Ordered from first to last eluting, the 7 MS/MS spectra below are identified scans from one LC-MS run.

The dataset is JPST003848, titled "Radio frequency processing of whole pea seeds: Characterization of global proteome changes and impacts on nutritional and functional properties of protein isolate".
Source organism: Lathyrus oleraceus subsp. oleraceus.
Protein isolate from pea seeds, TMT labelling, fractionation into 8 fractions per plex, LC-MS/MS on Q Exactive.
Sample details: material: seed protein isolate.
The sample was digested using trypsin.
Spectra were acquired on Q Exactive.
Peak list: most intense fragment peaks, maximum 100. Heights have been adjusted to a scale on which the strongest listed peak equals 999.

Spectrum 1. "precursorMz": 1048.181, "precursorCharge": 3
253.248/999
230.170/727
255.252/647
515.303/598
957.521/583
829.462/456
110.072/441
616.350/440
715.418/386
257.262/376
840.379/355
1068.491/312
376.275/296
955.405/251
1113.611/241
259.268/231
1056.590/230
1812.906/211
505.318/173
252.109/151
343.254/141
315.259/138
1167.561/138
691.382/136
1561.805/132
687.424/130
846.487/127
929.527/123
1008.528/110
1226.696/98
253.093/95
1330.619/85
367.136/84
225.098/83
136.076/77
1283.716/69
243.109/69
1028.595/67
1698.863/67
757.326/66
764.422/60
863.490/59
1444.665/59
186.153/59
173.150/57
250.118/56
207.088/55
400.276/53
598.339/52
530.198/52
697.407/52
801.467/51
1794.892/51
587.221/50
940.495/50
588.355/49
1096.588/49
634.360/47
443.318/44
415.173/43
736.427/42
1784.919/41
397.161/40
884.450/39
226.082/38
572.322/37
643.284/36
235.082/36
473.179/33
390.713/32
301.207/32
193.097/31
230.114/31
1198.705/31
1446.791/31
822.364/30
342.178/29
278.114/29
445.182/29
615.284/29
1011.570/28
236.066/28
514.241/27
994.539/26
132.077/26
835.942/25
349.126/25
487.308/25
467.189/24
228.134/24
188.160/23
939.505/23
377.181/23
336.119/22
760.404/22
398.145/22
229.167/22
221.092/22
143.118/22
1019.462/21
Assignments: 230.170 [intact tag] | 515.303 [b3] | 957.521 [b7] | 829.462 [b6] | 110.072 [immonium H] | 616.350 [b4] | 715.418 [b5] | 840.379 [y5] | 1068.491 [y7] | 376.275 [y1] | 955.405 [y6] | 1113.611 [b9] | 1056.590 [b8] | 1812.906 [b15] | 505.318 [y2] | 252.109 [int. HN] | 343.254 [b1] | 315.259 [a1] | 1167.561 [y8] | 691.382 [y4] | 1561.805 [b13] | 687.424 [a5] | 929.527 [a7] | 1226.696 [b10] | 253.093 [int. DH] | 1330.619 [y9] | 367.136 [int. DHN] | 225.098 [int. DH-CO] | 136.076 [immonium Y] | 1283.716 [b11] | 243.109 [int. NQ] | 1028.595 [a8] | 1698.863 [b14] | 1444.665 [y10] | 250.118 [int. NY-CO] | 400.276 [b2] | 598.339 [b4-H2O] | 530.198 [int. YDHN] | 697.407 [b5-H2O] | 801.467 [a6] | 1794.892 [b15-H2O] | 940.495 [b7-NH3] | 588.355 [a4] | 1096.588 [b9-NH3] | 634.360 [y3] | 415.173 [int. HNY] | 1784.919 [a15] | 473.179 [int. GYDH] | 193.097 [int. GY-CO] | 1198.705 [a10] | 1446.791 [b12] | 822.364 [y5-H2O] | 342.178 [int. VNQ] | 278.114 [int. NY] | 514.241 [int. HNYV] | 487.308 [a3] | 228.134 [int. QV] | 939.505 [b7-H2O] | 377.181 [int. NYV] | 336.119 [int. GYD] | 221.092 [int. GY]
Rank 1: [+229.1629]-IGDTVNQVGLGYDHNYVLDC[+45.9877]GEEK[+229.1629]
Estimated probability: 0.90
Not ruled out: none close

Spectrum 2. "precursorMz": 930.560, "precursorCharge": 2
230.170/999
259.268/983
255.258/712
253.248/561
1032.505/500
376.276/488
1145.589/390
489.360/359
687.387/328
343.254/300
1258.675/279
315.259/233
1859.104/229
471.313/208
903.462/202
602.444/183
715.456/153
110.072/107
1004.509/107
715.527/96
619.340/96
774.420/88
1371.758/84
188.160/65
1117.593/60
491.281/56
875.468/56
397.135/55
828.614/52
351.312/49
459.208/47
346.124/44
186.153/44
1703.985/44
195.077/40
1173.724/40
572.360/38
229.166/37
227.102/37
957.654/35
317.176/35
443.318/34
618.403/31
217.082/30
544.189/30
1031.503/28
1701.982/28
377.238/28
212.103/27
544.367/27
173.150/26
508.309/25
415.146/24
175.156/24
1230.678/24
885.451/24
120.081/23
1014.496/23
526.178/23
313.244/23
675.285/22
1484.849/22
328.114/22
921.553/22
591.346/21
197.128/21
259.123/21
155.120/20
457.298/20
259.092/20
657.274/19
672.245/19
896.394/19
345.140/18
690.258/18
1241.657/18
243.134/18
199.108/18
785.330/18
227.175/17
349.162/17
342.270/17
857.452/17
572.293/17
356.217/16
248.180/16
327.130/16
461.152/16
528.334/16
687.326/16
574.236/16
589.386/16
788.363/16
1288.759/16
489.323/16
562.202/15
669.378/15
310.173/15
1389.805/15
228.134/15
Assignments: 230.170 [intact tag] | 1032.505 [b7] | 376.276 [y1] | 1145.589 [b8] | 489.360 [y2] | 687.387 [b4] | 343.254 [b1] | 1258.675 [b9] | 315.259 [a1] | 471.313 [b2] | 903.462 [b6] | 602.444 [y3] | 1004.509 [a7] | 715.527 [y4] | 774.420 [b5] | 1371.758 [b10] | 1117.593 [a8] | 875.468 [a6] | 828.614 [y5] | 459.208 [int. SEEL] | 346.124 [int. SEE] | 1173.724 [y8] | 572.360 [b3] | 957.654 [y6] | 443.318 [a2] | 217.082 [int. TD] | 544.367 [a3] | 1230.678 [a9] | 885.451 [b6-H2O] | 1014.496 [b7-H2O] | 1484.849 [b11] | 328.114 [int. SEE-H2O] | 921.553 [prec-H2O++] | 259.092 [int. EE] | 345.140 [int. QTD] | 1241.657 [b9-NH3] | 243.134 [int. EL] | 227.175 [int. LL] | 356.217 [int. ELL] | 327.130 [int. QTD-H2O] | 461.152 [int. DSEE] | 1288.759 [y9] | 669.378 [b4-H2O] | 1389.805 [y10]
Rank 1: (tmt)-IQTDSEELLIIK(tmt)
Estimated probability: 0.99
Not ruled out: none close

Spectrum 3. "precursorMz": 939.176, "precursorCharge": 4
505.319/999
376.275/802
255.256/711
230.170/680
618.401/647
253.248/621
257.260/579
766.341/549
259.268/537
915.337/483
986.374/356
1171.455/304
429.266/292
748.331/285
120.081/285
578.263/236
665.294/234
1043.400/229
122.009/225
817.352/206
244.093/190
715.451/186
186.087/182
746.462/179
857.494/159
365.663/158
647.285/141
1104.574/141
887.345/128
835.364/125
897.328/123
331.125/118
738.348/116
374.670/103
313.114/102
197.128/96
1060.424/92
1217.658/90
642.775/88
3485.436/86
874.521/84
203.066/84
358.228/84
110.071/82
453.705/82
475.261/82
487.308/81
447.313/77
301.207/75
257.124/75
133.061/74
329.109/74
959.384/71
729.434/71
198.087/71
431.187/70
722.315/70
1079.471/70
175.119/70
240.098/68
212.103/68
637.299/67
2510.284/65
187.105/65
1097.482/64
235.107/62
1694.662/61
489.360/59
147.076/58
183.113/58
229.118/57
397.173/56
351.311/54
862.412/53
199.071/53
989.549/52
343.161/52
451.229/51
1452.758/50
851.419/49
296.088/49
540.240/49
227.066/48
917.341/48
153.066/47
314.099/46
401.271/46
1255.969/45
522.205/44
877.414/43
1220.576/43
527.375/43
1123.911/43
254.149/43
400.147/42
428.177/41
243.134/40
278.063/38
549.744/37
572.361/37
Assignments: 505.319 [y2] | 376.275 [y1] | 230.170 [intact tag] | 618.401 [y3] | 766.341 [b6] | 915.337 [b7] | 986.374 [b8] | 1171.455 [b10] | 429.266 [b3] | 748.331 [b6-H2O] | 120.081 [immonium F] | 578.263 [b4] | 665.294 [b5] | 1043.400 [b9] | 244.093 [int. DQ] | 186.087 [int. GQ] | 746.462 [y4] | 857.494 [y5-NH3] | 647.285 [b5-H2O] | 1104.574 [y7] | 887.345 [a7] | 897.328 [b7-H2O] | 331.125 [int. DQS] | 738.348 [a6] | 313.114 [int. DQS-H2O] | 1217.658 [y8] | 874.521 [y5] | 203.066 [int. DS] | 358.228 [b2] | 487.308 [y2-H2O] | 301.207 [b1] | 257.124 [int. QQ] | 729.434 [y4-NH3] | 637.299 [a5] | 235.107 [int. SF] | 229.118 [int. LD] | 989.549 [y6] | 343.161 [int. VDQ] | 401.271 [a3] | 243.134 [int. IE] | 278.063 [int. GAC[+45.9877]]
Rank 1: [+229.1629]-AGAC[+45.9877]STC[+45.9877]AGQLDSGSVDQSDQSFLDDQQIEK[+229.1629]
Estimated probability: 0.90
Not ruled out: none close

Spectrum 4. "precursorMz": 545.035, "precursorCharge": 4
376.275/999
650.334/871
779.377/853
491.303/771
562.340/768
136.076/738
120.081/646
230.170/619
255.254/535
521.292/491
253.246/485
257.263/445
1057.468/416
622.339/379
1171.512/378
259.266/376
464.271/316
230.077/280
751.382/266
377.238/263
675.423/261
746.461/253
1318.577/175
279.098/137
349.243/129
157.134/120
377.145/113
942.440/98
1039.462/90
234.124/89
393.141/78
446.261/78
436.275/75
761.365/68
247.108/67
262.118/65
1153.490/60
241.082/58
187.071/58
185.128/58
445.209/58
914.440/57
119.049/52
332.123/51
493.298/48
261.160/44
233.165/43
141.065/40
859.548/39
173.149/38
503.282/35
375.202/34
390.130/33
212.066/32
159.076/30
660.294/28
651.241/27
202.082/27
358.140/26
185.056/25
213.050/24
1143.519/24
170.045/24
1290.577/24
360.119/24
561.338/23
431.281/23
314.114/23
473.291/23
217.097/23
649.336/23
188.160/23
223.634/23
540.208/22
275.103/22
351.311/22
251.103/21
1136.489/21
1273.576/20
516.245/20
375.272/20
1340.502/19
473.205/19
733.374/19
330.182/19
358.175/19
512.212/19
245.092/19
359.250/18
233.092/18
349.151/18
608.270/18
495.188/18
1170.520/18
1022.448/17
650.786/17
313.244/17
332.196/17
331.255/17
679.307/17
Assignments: 376.275 [y1] | 650.334 [b4] | 779.377 [b5] | 491.303 [y2] | 562.340 [y3] | 136.076 [immonium Y] | 120.081 [immonium F] | 230.170 [intact tag] | 521.292 [b3] | 1057.468 [b7] | 622.339 [a4] | 1171.512 [b8] | 464.271 [b2] | 230.077 [int. DN] | 751.382 [a5] | 377.238 [b1] | 675.423 [y4] | 746.461 [y5] | 1318.577 [b9] | 279.098 [int. YD] | 349.243 [a1] | 157.134 [int. LA-CO] | 377.145 [int. DNF] | 942.440 [b6] | 1039.462 [b7-H2O] | 234.124 [int. NF-CO] | 393.141 [int. YDN] | 446.261 [b2-H2O] | 436.275 [a2] | 761.365 [b5-H2O] | 262.118 [int. NF] | 1153.490 [b8-H2O] | 187.071 [int. GE] | 185.128 [int. LA] | 914.440 [a6] | 493.298 [a3] | 261.160 [int. FL] | 233.165 [int. FL-CO] | 859.548 [y6] | 503.282 [b3-H2O] | 375.202 [int. NFL] | 159.076 [int. GE-CO] | 202.082 [int. DN-CO] | 1143.519 [a8] | 1290.577 [a9] | 473.291 [y2-H2O] | 540.208 [int. YDNF] | 251.103 [int. YD-CO] | 359.250 [y1-NH3] | 332.196 [int. FLA]
Rank 1: (tmt)-FSGEEYDNFLALADK(tmt)
Estimated probability: 0.99
Not ruled out: none close

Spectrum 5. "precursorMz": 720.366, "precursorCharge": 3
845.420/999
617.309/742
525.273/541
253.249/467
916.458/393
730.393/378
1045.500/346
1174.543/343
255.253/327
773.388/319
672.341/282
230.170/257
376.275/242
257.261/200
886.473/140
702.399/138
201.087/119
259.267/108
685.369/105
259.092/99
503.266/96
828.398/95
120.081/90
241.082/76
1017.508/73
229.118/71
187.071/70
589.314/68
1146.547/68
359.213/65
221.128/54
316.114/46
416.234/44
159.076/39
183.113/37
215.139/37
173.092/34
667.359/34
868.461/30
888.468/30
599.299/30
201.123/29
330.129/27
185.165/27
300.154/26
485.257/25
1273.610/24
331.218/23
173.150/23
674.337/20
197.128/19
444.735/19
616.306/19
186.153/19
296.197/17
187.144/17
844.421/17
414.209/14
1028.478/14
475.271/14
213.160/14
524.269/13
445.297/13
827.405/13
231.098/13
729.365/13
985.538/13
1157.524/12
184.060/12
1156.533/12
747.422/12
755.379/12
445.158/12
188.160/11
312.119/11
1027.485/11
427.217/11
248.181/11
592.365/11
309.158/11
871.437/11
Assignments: 845.420 [b6] | 617.309 [b4] | 525.273 [y2] | 916.458 [b7] | 730.393 [b5] | 1045.500 [b8] | 1174.543 [b9] | 773.388 [y4] | 672.341 [y3] | 230.170 [intact tag] | 376.275 [y1] | 886.473 [y5] | 702.399 [a5] | 201.087 [int. AE] | 259.092 [int. EE] | 503.266 [b3] | 828.398 [b6-NH3] | 120.081 [immonium F] | 241.082 [int. EE-H2O] | 1017.508 [a8] | 229.118 [int. ID] | 187.071 [int. DA] | 589.314 [a4] | 1146.547 [a9] | 359.213 [b1] | 316.114 [int. DAE] | 416.234 [b2] | 159.076 [int. DA-CO] | 215.139 [int. LT] | 173.092 [int. AE-CO] | 868.461 [y5-H2O] | 888.468 [a7] | 599.299 [b4-H2O] | 201.123 [int. ID-CO] | 330.129 [int. AEE] | 185.165 [int. VL-CO] | 300.154 [int. IDA] | 485.257 [b3-H2O] | 1273.610 [b10] | 331.218 [a1] | 197.128 [int. LT-H2O] | 187.144 [int. LT-CO] | 1028.478 [b8-NH3] | 475.271 [a3] | 213.160 [int. VL] | 827.405 [b6-H2O] | 231.098 [int. EE-CO] | 985.538 [y6] | 1157.524 [b9-NH3] | 1156.533 [b9-H2O] | 755.379 [y4-H2O] | 445.158 [int. DAEE] | 312.119 [int. AEE-H2O] | 1027.485 [b8-H2O]
Rank 1: [+229.1629]-EGSNIDAEEVLTFC[+45.9877]K[+229.1629]
Estimated probability: 0.90
Not ruled out: none close

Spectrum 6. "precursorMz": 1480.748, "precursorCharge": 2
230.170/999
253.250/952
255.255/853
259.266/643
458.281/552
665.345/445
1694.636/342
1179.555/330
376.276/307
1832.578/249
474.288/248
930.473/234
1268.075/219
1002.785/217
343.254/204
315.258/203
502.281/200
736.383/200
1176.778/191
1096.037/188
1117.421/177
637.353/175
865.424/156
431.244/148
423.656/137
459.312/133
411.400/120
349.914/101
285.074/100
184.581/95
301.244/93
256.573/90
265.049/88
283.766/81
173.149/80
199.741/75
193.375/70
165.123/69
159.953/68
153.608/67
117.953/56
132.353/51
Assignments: 230.170 [intact tag] | 665.345 [b4] | 1179.555 [b10] | 376.276 [y1] | 474.288 [a3] | 502.281 [b3] | 736.383 [b5] | 637.353 [a4] | 865.424 [b6] | 431.244 [b2] | 459.312 [y2-CH4SO]
Rank 1: (tmt)-SNAYAEAGADVVFIDALGSVEEM(ox)K(tmt)
Estimated probability: 0.90
Not ruled out: none close

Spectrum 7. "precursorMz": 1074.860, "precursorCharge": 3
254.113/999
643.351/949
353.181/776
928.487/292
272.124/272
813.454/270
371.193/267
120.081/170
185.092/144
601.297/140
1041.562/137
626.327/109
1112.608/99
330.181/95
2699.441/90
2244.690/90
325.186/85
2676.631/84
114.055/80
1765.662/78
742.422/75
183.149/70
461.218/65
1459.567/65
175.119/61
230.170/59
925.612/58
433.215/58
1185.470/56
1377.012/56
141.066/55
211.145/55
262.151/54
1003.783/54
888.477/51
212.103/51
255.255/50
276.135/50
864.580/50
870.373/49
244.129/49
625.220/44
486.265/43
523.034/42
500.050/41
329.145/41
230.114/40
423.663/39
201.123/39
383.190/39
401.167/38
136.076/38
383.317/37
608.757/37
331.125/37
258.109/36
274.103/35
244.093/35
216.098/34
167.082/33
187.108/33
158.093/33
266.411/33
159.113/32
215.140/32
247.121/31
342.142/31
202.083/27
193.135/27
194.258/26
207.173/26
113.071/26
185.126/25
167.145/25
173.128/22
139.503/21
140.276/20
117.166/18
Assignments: 254.113 [b3-H2O] | 643.351 [y6] | 353.181 [b4-H2O] | 928.487 [y9] | 272.124 [b3] | 813.454 [y8] | 371.193 [b4] | 120.081 [immonium F] | 185.092 [b2] | 601.297 [b6-H2O] | 1041.562 [y10] | 626.327 [y6-NH3] | 1112.608 [y11] | 114.055 [b1] | 742.422 [y7] | 183.149 [int. PL-CO] | 175.119 [y1] | 433.215 [y4] | 211.145 [int. PL] | 262.151 [y2] | 212.103 [int. QT-H2O] | 276.135 [int. FQ] | 244.129 [a3] | 329.145 [int. QEA] | 230.114 [int. QT] | 201.123 [int. TV] | 383.190 [int. DAVP] | 331.125 [int. SQD] | 258.109 [int. QE] | 274.103 [int. DGT] | 244.093 [int. QD] | 216.098 [int. SQ] | 167.082 [b2-H2O] | 187.108 [int. SV] | 158.093 [y1-NH3] | 159.113 [int. SV-CO] | 202.083 [int. NS] | 185.126 [int. AI] | 173.128 [int. TV-CO]
Rank 1: (ac)-AASVFTVSQDGTGDFQTVQEAIDAVPLGNSR
Estimated probability: 0.90
Not ruled out: none close